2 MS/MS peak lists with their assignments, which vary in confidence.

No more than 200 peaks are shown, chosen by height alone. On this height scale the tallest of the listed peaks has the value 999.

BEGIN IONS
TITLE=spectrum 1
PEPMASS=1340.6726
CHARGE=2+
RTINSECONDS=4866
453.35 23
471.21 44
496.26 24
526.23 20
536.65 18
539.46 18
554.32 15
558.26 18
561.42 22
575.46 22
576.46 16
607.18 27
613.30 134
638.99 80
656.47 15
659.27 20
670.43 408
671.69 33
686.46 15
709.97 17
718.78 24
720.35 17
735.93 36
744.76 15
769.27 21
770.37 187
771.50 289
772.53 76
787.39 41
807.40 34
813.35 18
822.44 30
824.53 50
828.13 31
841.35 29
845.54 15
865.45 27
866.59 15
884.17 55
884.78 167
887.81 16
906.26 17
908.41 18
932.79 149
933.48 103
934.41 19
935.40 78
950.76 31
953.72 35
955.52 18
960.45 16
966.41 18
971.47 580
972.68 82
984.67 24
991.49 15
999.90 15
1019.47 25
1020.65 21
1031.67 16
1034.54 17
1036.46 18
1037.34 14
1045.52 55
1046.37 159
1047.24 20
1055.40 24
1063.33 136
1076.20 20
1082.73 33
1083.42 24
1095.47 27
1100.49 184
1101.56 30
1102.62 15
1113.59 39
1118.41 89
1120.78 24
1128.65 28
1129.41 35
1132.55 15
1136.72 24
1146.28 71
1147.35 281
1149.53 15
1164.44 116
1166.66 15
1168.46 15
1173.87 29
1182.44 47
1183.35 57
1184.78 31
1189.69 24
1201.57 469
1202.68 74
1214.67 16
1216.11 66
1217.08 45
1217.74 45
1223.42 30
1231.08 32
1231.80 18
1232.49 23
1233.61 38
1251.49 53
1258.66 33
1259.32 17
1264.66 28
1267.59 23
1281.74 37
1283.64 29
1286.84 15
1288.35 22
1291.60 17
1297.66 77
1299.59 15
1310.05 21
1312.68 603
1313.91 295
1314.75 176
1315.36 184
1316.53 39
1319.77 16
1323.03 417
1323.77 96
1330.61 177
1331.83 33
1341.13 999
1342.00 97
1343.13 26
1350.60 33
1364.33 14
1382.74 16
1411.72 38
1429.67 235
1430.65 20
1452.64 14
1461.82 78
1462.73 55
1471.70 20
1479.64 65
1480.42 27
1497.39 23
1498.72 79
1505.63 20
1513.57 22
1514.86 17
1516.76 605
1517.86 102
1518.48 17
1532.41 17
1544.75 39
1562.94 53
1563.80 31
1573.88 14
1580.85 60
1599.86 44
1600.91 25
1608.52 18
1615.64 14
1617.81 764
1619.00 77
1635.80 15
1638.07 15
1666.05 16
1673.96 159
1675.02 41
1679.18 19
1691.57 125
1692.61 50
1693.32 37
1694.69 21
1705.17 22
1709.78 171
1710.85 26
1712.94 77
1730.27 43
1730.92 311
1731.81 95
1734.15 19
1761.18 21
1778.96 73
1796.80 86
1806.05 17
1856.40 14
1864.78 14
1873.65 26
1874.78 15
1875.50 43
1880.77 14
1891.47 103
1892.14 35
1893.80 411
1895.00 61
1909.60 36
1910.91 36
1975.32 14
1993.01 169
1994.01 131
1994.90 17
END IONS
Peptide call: QGAAC(cam)SVLYLTSVETESLTGPQAVAK
Confidence: confident
Bonds covered: 13 of 25
From protein: Tensin-2 (Tns2, Q8CGB6)
Ion assignments:
471.21  b5-NH3
558.26  b6-NH3
613.30  y6
670.43  y7
769.27  b8-H2O
770.37  b8-NH3
771.50  y8
772.53  y8 13C
787.39  b8
884.78  y9
933.48  b9-NH3
934.41  b9-NH3 13C
971.47  y10
1045.52  b10-H2O
1046.37  b10-NH3
1047.24  b10-NH3 13C
1063.33  b10
1100.49  y11
1101.56  y11 13C
1164.44  b11
1201.57  y12
1202.68  y12 13C
1233.61  b12-H2O
1251.49  b12
1330.61  y13
1350.60  b13
1411.72  y14-H2O
1429.67  y14
1430.65  y14 13C
1461.82  b14-H2O
1479.64  b14
1498.72  y15-H2O
1516.76  y15
1517.86  y15 13C
1580.85  b15
1599.86  y16-H2O
1617.81  y16
1619.00  y16 13C
1709.78  b16
1710.85  b16 13C
1712.94  y17-H2O
1730.92  y17
1731.81  y17 13C
1778.96  b17-H2O
1796.80  b17
1893.80  y18
1895.00  y18 13C
1993.01  b19-H2O

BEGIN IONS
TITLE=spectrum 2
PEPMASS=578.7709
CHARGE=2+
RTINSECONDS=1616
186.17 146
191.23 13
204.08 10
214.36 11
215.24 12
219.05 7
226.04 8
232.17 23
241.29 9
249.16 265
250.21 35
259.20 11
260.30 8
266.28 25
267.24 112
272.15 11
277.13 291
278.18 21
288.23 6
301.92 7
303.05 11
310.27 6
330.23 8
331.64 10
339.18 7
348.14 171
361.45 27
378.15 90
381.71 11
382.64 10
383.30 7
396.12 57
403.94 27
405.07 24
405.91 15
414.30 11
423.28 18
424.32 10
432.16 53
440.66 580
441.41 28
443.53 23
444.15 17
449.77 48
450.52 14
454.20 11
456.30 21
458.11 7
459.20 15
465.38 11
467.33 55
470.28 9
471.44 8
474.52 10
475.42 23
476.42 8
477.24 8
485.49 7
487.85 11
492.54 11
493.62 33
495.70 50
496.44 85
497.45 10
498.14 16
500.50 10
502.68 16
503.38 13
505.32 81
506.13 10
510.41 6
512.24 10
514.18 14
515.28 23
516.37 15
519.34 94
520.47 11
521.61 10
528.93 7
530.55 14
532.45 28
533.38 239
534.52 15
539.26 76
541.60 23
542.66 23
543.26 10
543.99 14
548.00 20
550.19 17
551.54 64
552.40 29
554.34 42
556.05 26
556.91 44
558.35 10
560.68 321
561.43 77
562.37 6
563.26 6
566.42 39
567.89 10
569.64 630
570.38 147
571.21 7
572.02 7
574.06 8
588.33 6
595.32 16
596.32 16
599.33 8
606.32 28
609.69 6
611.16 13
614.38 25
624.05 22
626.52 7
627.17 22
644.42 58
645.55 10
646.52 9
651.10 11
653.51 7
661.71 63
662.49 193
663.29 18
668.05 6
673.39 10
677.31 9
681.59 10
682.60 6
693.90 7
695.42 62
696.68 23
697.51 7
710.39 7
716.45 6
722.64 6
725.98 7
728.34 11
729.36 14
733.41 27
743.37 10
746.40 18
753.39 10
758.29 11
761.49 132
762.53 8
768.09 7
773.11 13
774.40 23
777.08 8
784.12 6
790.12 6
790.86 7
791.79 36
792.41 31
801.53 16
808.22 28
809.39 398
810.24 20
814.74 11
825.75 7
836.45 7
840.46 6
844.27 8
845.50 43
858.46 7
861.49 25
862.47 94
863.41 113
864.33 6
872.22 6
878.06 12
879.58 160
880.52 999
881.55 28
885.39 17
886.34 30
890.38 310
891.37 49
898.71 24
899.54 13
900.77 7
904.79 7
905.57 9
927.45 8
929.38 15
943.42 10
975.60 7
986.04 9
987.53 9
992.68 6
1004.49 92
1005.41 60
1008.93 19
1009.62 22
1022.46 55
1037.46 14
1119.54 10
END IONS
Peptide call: no peptide assigned

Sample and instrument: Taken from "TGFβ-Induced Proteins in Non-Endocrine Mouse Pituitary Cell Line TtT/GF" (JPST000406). Material from Mus musculus was analysed. Sample details: strain: TtT/GF; material: cultured cells; silac mix: vehicle (light) and SB431542 TGFβ receptor I inhibitor (heavy); fraction: fraction 4. Peptides were generated by digestion with trypsin. Mass spectrometer used: LTQ Orbitrap. Expect fragment mass errors of up to 0.5 m/z.